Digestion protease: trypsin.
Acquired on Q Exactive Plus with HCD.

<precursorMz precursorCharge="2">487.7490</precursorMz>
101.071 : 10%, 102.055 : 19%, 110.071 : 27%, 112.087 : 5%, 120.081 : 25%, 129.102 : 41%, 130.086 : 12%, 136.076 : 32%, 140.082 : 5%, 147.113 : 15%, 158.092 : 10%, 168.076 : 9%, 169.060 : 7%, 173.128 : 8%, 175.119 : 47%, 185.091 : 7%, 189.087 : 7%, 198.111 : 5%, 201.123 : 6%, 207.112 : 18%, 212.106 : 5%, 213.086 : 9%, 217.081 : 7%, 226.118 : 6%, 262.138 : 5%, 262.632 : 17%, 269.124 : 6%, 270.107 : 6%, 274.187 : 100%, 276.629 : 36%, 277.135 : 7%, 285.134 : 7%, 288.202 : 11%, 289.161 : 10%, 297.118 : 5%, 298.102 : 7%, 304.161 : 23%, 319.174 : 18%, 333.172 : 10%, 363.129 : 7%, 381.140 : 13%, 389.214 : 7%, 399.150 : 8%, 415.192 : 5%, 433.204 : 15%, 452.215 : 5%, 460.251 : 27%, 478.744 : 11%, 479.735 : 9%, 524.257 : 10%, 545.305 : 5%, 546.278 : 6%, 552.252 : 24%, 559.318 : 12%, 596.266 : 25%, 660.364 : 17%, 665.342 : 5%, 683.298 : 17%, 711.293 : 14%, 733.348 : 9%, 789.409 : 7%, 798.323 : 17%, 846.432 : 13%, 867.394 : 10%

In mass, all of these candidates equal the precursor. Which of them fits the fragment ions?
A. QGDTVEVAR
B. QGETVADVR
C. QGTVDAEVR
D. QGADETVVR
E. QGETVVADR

Select B (QGETVADVR).

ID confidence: confident, 99%
Annotated peaks:
mz,ion
101.071,a1
102.055,immonium E
112.087,immonium R-17
158.092,a2
168.076,b2-18
169.060,b2-17
175.119,y1
274.187,y2
297.118,b3-18
298.102,b3-17
389.214,y3
399.150,b4-17
460.251,y4
478.744,precursor-18^2
559.318,y5
660.364,y6
683.298,b7-18
789.409,y7
846.432,y8
Likely interfering peptide: HREELSDYEER, charge 3, m/z 488.22; its peaks: y2 304.161, y3 433.204, b4 552.252, y4 596.266, y5 711.293, y6 798.323, b7 867.394